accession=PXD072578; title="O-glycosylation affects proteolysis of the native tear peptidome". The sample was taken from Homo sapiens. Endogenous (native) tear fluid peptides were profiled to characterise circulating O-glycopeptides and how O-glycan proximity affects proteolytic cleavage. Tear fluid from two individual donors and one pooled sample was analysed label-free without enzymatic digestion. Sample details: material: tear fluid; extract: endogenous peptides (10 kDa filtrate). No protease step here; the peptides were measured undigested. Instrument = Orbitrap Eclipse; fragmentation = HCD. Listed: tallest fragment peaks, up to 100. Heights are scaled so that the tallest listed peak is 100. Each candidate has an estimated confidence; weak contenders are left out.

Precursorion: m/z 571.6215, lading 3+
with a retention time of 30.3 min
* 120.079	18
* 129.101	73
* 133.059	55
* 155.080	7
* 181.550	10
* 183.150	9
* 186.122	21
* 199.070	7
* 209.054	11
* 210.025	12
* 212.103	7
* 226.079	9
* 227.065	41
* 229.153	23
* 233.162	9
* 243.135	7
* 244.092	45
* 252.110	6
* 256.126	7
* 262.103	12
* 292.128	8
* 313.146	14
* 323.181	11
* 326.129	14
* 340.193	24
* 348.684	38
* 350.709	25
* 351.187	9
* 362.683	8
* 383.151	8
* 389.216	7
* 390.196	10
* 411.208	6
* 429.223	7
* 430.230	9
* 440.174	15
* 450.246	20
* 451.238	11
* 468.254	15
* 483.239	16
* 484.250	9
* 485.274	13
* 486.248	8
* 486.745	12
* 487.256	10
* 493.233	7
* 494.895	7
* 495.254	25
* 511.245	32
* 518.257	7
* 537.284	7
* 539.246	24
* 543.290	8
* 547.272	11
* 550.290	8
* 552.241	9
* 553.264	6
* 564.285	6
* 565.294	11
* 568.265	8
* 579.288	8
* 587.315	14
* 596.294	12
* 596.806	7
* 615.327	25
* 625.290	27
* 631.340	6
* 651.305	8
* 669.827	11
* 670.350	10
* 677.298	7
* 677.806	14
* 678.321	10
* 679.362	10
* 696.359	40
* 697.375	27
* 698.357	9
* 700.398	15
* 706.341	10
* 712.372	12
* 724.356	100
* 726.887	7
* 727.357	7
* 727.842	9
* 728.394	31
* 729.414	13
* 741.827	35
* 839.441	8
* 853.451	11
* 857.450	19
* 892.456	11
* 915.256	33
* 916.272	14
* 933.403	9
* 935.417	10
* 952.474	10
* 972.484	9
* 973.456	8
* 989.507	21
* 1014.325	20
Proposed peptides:
- GKGMHGGVPGGKQFIEN: 99%
PTMs: none
Monoisotopic mass: 1711.8464 Da
Precursor mass error: -2.2 ppm
From protein: Extracellular glycoprotein lacritin (LACRT, Q9GZZ8)
Order not shown by the fragments: G1-K2, G3-M4, G10-Q13, F14-I15
Assigned peaks:
120.079 → imm. F
133.059 → y1
186.122 → b2
212.103 → internal-PGG
244.092 → y2-H2O
252.110 → internal-HGG
256.126 → b5^2
262.103 → y2
313.146 → b7^2
326.129 → internal-GMH
362.683 → b8^2
383.151 → internal-GMHG
389.216 → internal-QFI
411.208 → b9^2
468.254 → internal-PGGKQ
486.248 → y9-H2O^2
486.745 → y9-NH3^2
493.233 → b5-H2O
495.254 → y9^2
511.245 → b5
564.285 → y11-H2O^2
568.265 → b6
596.294 → b13^2
615.327 → internal-PGGKQF
625.290 → b7
670.350 → y13^2
696.359 → a8
706.341 → b8-H2O
724.356 → b8
727.357 → y14-NH3^2
892.456 → y8
972.484 → y9-NH3
989.507 → y9